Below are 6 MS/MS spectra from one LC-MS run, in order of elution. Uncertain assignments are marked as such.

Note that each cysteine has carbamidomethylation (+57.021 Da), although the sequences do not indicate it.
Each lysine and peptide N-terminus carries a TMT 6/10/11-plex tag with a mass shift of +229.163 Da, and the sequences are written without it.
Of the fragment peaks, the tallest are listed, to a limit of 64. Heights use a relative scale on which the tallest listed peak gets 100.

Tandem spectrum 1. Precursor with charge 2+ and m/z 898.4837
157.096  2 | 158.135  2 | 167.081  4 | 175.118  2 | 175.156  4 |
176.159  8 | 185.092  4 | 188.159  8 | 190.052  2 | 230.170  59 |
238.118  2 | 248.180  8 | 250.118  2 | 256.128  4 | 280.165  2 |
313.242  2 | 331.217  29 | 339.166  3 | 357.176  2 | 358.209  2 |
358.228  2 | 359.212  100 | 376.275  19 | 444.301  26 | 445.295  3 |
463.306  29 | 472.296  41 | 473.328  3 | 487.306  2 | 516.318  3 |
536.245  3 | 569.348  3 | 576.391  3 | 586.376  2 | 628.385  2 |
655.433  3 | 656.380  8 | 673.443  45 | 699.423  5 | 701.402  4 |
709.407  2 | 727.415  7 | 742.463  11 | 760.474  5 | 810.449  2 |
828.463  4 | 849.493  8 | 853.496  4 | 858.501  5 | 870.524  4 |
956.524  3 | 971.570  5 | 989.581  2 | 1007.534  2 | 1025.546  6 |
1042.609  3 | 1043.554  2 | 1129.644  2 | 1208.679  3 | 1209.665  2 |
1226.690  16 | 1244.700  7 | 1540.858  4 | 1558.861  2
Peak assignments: {"y1": 376.275, "y2": 463.306, "y3": 576.391, "y4": 673.443, "b1": 359.212, "b2": 472.296, "b3": 569.348, "b4": 656.380, "b5": 727.415, "b6": 828.463, "b7": 956.524, "y2-H2O": 445.295, "y4-H2O": 655.433, "y5-H3PO4": 742.463, "y6-H3PO4": 870.524, "y7-H3PO4": 971.570, "y8-H3PO4": 1042.609, "y9-H3PO4": 1129.644, "y10-H3PO4": 1226.690, "b5-H2O": 709.407, "b6-H2O": 810.449, "b8-H3PO4": 1025.546, "a1": 331.217, "a2": 444.301, "a4": 628.385, "a5": 699.423, "prec-H3PO4 2+": 849.493, "internal PS-CO": 157.096, "internal PS-H2O": 167.081, "internal PS": 185.092, "internal PSA-H2O": 238.118, "internal PSA": 256.128, "internal PSAT": 357.176, "whole tag": 230.170}
Plausible peptides:
1. EIPSATQS[+79.9663]PISK 99%

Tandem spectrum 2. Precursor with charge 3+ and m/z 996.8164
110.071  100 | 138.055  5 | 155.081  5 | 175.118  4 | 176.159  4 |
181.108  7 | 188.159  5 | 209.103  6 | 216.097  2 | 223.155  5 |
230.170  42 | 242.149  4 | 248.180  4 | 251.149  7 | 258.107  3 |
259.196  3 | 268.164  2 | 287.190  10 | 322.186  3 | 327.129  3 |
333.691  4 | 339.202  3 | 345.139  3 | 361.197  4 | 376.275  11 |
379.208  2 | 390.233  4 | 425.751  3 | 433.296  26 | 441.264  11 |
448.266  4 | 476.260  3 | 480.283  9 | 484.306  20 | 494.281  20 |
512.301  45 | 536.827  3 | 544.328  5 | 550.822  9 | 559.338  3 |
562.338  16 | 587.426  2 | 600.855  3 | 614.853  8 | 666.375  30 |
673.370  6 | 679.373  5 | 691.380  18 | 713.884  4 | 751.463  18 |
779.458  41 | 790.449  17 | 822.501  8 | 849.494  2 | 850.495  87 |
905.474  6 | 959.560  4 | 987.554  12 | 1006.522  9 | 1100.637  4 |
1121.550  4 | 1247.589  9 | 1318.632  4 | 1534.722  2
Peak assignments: {"y1": 376.275, "y2": 433.296, "y3": 562.338, "y4": 691.380, "y5": 790.449, "y6": 905.474, "y7": 1006.522, "y8": 1121.550, "b1": 287.190, "b3": 441.264, "b4": 512.301, "b6": 666.375, "b7": 779.458, "b8": 850.495, "b9": 987.554, "b9 2+": 494.281, "b10": 1100.637, "b10 2+": 550.822, "b11 2+": 614.853, "b12 2+": 679.373, "y3-H2O": 544.328, "y4-H2O": 673.370, "y10-H3PO4": 1247.589, "y11-H3PO4": 1318.632, "b13-H2O 2+": 713.884, "a1": 259.196, "a4": 484.306, "a7": 751.463, "a8": 822.501, "a9": 959.560, "internal PG": 155.081, "internal AH-CO": 181.108, "internal AH": 209.103, "internal SQ": 216.097, "internal HL-CO": 223.155, "internal LQ": 242.149, "internal HL": 251.149, "internal QE": 258.107, "internal PGL": 268.164, "internal LAH": 322.186, "internal QES-H2O": 327.129, "internal APGL": 339.202, "internal QES": 345.139, "internal HLQ": 379.208, "internal PGLAH": 476.260, "imm(H)": 110.071, "whole tag": 230.170}
Plausible peptides:
1. GPGAPGLAHLQESQAGS[+79.9663]DTDVEEGK 75%
2. GPGAPGLAHLQES[+79.9663]QAGSDTDVEEGK 25%
The doubt is over which residue is modified.

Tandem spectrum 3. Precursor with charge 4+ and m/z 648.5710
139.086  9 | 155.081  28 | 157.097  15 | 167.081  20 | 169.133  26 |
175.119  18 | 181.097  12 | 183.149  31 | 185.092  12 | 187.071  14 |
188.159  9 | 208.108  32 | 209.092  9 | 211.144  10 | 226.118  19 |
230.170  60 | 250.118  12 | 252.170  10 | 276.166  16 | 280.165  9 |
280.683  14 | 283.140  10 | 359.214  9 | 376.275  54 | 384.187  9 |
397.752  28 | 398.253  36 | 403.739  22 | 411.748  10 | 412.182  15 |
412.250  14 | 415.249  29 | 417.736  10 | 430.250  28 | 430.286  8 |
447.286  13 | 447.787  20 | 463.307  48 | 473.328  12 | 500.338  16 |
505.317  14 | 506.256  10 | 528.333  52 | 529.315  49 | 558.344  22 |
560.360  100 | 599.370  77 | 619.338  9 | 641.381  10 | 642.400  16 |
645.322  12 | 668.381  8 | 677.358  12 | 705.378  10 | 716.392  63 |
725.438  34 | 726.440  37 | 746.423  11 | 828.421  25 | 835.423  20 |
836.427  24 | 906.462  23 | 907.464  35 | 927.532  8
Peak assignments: {"y1": 376.275, "y2": 463.307, "y3": 560.360, "y3 2+": 280.683, "y5": 746.423, "b2": 415.249, "b3": 528.333, "b4": 599.370, "b6-H3PO4": 828.421, "a3": 500.338, "internal PGA": 226.118, "internal PGAG": 283.140, "internal PGAGE": 412.182, "whole tag": 230.170}
Plausible peptides:
1. ANLACS[+79.9663]PLGGGEPSPGAGEPSK 80%
2. ANLACSPLGGGEPS[+79.9663]PGAGEPSK 5%
The doubt is over which residue is modified.

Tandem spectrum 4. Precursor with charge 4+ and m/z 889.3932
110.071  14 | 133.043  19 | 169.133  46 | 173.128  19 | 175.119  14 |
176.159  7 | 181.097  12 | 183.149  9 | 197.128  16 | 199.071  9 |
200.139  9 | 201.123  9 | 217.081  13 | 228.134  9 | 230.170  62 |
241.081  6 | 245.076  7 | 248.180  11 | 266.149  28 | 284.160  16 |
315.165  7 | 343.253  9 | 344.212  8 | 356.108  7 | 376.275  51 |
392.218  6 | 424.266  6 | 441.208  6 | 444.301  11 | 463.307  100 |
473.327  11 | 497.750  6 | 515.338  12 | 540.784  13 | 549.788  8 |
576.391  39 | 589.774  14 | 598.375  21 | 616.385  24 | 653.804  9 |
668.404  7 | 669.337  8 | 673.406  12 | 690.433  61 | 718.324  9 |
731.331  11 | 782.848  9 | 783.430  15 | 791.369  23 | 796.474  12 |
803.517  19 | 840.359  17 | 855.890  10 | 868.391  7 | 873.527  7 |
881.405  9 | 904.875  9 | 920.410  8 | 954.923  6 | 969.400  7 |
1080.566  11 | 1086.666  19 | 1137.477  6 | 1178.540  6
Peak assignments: {"y1": 376.275, "y2": 463.307, "y3": 576.391, "y4": 690.433, "y5": 803.517, "y8": 1086.666, "b1": 344.212, "b5": 881.405, "b5 2+": 441.208, "b6 2+": 497.750, "y4-NH3": 673.406, "y6-NH3": 873.527, "b4-H3PO4": 668.404, "b5-H3PO4": 783.430, "b5-H3PO4 2+": 392.218, "b8-H3PO4": 1178.540, "b8-H3PO4 2+": 589.774, "b9-H3PO4 2+": 653.804, "b10-H3PO4 2+": 718.324, "b11-H3PO4 2+": 782.848, "b12-H3PO4 2+": 840.359, "b13-H3PO4 2+": 904.875, "b14-H3PO4 2+": 969.400, "internal PV-CO": 169.133, "internal SI-CO": 173.128, "internal PV": 197.128, "internal ES-H2O": 199.071, "internal IN-CO": 200.139, "internal SI": 201.123, "internal ES": 217.081, "internal IN": 228.134, "internal ED": 245.076, "internal PVS-H2O": 266.149, "internal PVS": 284.160, "internal SIN": 315.165, "imm(C(cam))": 133.043, "whole tag": 230.170}
Plausible peptides:
1. NVRS[+79.9663]DIS[+79.9663]DQEEDEESEGCPVSINLSK 99%
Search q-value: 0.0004

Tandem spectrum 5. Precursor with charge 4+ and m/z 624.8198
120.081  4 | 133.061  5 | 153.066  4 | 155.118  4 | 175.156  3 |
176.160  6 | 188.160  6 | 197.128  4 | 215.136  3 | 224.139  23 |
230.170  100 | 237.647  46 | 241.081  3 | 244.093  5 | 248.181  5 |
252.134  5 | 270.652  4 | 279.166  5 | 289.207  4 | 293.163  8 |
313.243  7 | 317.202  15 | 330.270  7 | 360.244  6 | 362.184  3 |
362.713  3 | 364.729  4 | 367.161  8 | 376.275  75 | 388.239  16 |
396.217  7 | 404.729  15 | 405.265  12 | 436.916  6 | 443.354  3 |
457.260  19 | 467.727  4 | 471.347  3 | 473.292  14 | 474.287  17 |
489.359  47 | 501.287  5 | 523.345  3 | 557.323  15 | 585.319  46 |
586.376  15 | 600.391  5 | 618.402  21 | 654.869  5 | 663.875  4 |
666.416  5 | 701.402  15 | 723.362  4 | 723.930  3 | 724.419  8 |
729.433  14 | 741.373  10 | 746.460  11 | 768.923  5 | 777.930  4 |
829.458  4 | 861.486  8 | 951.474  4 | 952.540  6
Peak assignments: {"y1": 376.275, "y2": 489.359, "y3": 618.402, "y4": 746.460, "y5": 861.486, "y7 2+": 666.416, "y8 2+": 723.930, "b1": 317.202, "b2": 388.239, "y2-H2O": 471.347, "y3-H2O": 600.391, "y4-NH3": 729.433, "y4-H2O 2+": 364.729, "b3-H3PO4": 457.260, "b4-H3PO4": 585.319, "a1": 289.207, "a2": 360.244, "internal LDK": 586.376, "internal DKLD": 701.402, "whole tag": 230.170}
Plausible peptides:
1. SAS[+79.9663]QSS[+79.9663]LDKLDQELK 70%
2. SAS[+79.9663]QS[+79.9663]SLDKLDQELK 25%
The doubt is over which residue is modified.

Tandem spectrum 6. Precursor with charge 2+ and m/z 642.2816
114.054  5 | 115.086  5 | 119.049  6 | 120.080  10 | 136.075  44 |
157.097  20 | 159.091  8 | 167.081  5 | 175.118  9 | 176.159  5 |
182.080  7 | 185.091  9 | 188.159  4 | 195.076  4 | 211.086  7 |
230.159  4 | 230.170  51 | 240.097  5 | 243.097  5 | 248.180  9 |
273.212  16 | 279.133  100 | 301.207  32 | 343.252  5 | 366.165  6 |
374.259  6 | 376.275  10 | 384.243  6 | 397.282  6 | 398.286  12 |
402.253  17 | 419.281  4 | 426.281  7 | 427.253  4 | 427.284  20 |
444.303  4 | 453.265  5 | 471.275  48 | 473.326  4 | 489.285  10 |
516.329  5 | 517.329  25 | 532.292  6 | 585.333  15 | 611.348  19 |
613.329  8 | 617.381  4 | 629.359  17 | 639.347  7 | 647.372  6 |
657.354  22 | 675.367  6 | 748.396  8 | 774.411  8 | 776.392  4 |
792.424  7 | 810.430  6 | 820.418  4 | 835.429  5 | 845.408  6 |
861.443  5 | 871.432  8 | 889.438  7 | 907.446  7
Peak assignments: {"y1": 182.080, "y2": 279.133, "b1": 301.207, "b2": 402.253, "b3": 489.285, "b4": 675.367, "b2-H2O": 384.243, "b3-H2O": 471.275, "b4-H2O": 657.354, "b5-H2O": 820.418, "b6-H3PO4": 907.446, "a1": 273.212, "a2": 374.259, "a4": 647.372, "imm(Y)": 136.075, "imm(W)": 159.091, "whole tag": 230.170}
Plausible peptides:
1. ATSWYS[+79.9663]PY 98%
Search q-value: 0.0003

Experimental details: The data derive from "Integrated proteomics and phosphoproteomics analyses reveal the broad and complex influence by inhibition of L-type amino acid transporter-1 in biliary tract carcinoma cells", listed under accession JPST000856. Sample source (organism): Homo sapiens. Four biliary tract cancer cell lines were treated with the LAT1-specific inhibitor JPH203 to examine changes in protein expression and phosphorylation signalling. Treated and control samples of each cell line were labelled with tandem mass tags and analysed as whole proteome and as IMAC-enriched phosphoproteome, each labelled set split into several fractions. Recorded for this sample: strain: KKU-100; material: biliary tract cancer cells; extract: IMAC phosphopeptide enrichment. For digestion, trypsin was used. MS/MS acquired on Q Exactive.